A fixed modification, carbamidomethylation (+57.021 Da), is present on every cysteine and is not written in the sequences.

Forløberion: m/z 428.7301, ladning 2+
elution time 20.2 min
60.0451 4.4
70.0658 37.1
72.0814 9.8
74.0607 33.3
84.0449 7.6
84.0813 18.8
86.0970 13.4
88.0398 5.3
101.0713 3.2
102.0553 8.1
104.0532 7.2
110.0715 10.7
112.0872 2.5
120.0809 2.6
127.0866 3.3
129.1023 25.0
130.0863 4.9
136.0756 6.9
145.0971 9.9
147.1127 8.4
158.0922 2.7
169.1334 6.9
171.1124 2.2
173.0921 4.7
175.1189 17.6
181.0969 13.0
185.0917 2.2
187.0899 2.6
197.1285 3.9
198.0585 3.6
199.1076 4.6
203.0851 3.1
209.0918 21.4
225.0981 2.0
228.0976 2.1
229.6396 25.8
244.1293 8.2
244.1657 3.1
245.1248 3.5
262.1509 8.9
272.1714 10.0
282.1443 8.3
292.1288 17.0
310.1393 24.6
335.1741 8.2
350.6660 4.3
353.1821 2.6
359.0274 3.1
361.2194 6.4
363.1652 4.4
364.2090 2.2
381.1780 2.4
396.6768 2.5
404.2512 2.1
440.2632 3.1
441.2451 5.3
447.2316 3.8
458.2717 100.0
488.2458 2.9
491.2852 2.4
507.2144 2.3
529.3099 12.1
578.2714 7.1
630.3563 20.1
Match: EPTAPVSR
Match confidence: 90%
Other possibilities: TPEERPK 5%
Another sequence also explains some of the peaks.
Modified residues: none; Formula: C36H61N11O13; Calculated monoisotopic mass: 855.4450 Da; Precursor error: +0.7 ppm; Explained intensity: 63%; Observed mass: 855.446 Da; Order not shown by the fragments: none
Peak labels under the best match:
60.0451 4.4 (imm. S)
70.0658 37.1 (imm. P)
72.0814 9.8 (imm. V)
74.0607 33.3 (imm. T)
84.0449 7.6 (imm. E-H2O)
84.0813 18.8 (?)
86.0970 13.4 (?)
88.0398 5.3 (?)
101.0713 3.2 (?)
102.0553 8.1 (a1+)
104.0532 7.2 (?)
110.0715 10.7 (?)
112.0872 2.5 (imm. R-NH3)
120.0809 2.6 (?)
127.0866 3.3 (?)
129.1023 25.0 (?)
130.0863 4.9 (?)
136.0756 6.9 (?)
145.0971 9.9 (int. TA-CO)
147.1127 8.4 (?)
158.0922 2.7 (y1-NH3+)
169.1334 6.9 (int. PV-CO)
171.1124 2.2 (?)
173.0921 4.7 (int. TA)
175.1189 17.6 (y1+)
181.0969 13.0 (?)
185.0917 2.2 (?)
187.0899 2.6 (?)
197.1285 3.9 (int. PV)
198.0585 3.6 (?)
199.1076 4.6 (a2+)
203.0851 3.1 (?)
209.0918 21.4 (b2-H2O+)
225.0981 2.0 (?)
228.0976 2.1 (?)
229.6396 25.8 (y4++)
244.1293 8.2 (?)
244.1657 3.1 (?)
245.1248 3.5 (y2-NH3+)
262.1509 8.9 (y2+)
272.1714 10.0 (?)
282.1443 8.3 (?)
292.1288 17.0 (?)
310.1393 24.6 (b3-H2O+)
335.1741 8.2 (?)
350.6660 4.3 (?)
353.1821 2.6 (?)
359.0274 3.1 (?)
361.2194 6.4 (y3+)
363.1652 4.4 (?)
364.2090 2.2 (y7++)
381.1780 2.4 (b4-H2O+)
396.6768 2.5 (?)
404.2512 2.1 (?)
440.2632 3.1 (y4-H2O+)
441.2451 5.3 (y4-NH3+)
447.2316 3.8 (?)
458.2717 100.0 (y4+)
488.2458 2.9 (?)
491.2852 2.4 (?)
507.2144 2.3 (?)
529.3099 12.1 (y5+)
578.2714 7.1 (?)
630.3563 20.1 (y6+)

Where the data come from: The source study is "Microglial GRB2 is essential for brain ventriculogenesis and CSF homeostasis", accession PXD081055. Sample organism: Mus musculus. Sample details: material: whole brain; genotype: wild type (Grb2 fl/fl control). The peptides result from digestion with trypsin. Acquisition: HCD on Q Exactive Plus.